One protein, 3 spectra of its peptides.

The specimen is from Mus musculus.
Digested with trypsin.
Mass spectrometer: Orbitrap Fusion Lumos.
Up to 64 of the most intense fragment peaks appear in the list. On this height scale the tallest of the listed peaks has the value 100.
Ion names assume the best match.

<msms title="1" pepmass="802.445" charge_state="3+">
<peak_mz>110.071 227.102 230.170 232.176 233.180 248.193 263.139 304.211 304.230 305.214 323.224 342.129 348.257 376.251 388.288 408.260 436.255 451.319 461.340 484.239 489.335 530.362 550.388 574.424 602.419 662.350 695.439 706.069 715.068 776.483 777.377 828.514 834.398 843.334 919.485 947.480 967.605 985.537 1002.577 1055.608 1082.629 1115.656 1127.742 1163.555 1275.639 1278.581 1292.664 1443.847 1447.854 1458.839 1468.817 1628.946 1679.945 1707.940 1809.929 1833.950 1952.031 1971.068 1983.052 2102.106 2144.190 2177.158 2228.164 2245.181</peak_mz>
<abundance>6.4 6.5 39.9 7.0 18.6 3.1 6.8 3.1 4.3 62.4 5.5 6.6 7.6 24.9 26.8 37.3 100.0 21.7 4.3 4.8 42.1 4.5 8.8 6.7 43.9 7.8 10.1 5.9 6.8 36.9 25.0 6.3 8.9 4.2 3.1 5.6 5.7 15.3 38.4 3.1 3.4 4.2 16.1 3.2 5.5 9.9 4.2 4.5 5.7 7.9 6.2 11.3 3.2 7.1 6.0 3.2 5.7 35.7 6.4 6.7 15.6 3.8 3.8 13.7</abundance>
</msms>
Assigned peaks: y2 263.139, intact tag 305.214, int PED 342.129, a1 408.260, b1 436.255, b3 662.350, y3 695.439, b4 777.377, b5 834.398, a6 919.485, b6 947.480, y12(2+) 985.537, y4 1127.742, b8 1163.555, b9 1278.581, y7 1458.839, y9 1628.946
Putative peptide: [TMTpro]-MPEDGLSEDK[TMTpro]K[TMTpro]PF
ID confidence: 0.99
Next best: none found

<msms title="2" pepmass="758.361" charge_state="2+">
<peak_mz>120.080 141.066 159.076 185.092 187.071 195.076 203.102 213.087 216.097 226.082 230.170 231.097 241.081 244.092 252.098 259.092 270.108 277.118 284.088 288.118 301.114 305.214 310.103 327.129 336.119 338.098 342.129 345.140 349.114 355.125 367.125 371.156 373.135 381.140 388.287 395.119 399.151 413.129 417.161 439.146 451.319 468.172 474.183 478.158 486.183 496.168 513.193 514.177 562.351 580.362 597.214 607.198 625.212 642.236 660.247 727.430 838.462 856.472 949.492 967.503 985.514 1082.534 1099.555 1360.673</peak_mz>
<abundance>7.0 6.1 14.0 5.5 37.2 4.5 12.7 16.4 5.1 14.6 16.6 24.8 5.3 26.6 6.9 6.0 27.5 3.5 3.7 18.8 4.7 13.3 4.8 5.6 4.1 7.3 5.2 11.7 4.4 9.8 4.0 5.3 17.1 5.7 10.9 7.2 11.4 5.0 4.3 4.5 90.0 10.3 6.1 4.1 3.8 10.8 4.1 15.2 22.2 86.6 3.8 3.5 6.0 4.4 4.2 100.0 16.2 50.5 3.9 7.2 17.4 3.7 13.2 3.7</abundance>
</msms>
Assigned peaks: immonium F 120.080, a2 159.076, b2 187.071, int ET-CO 203.102, int ET-H2O 213.087, int EN-CO 216.097, int EN-H2O 226.082, int ET 231.097, int EE-H2O 241.081, int EN 244.092, int EE 259.092, b3-H2O 270.108, int EF 277.118, b3 288.118, intact tag 305.214, int TEN-H2O 327.129, int TEN 345.140, int ENE-H2O 355.125, int ENE 373.135, b4-H2O 399.151, b4 417.161, y1 451.319, int ETEN 474.183, b5-H2O 513.193, b5-NH3 514.177, y2-H2O 562.351, y2 580.362, b6-H2O 642.236, b6 660.247, y3 727.430, y4-H2O 838.462, y4 856.472, y5-H2O 967.503, y5 985.514, y6-NH3 1082.534, y6 1099.555
Putative peptide: GETENEEFEK[TMTpro]
ID confidence: 0.99
Next best: none found

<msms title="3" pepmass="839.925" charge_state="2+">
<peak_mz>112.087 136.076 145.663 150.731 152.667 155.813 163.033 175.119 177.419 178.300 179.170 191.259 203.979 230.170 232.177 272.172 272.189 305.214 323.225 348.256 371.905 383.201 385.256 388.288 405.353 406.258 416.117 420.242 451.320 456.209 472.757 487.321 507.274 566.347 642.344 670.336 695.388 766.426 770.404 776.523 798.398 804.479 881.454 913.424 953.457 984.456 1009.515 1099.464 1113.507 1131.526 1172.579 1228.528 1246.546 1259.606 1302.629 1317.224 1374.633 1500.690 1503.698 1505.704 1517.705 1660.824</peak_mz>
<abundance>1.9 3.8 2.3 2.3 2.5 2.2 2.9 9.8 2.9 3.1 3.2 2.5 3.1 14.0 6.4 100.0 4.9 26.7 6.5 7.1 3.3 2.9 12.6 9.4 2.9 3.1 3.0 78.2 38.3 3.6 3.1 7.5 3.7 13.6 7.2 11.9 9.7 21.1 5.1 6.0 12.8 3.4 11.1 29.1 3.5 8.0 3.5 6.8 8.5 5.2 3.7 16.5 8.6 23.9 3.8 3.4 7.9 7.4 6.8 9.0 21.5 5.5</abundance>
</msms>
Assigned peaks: immonium Y 136.076, intact tag 305.214, b1 420.242, y1 451.320, b2 507.274, y2 566.347, a3 642.344, b3 670.336, y3 695.388, y4 766.426, a4 770.404, b4 798.398, y5 881.454, b5 913.424, b6 984.456, y6 1009.515, b7 1113.507, y7 1172.579, b8 1228.528, y8 1259.606
Putative peptide: [TMTpro]-N[Deamidated]SYQDAEDK[TMTpro]
ID confidence: 0.99
Next best: none found

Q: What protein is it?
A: Caldesmon 1 (Cald1, E9QA15).

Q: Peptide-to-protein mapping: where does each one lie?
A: NSYQDAEDK (175-183), GETENEEFEK (520-529), MPEDGLSEDKKPF (598-610).

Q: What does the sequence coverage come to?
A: 32 of 768 residues (4%).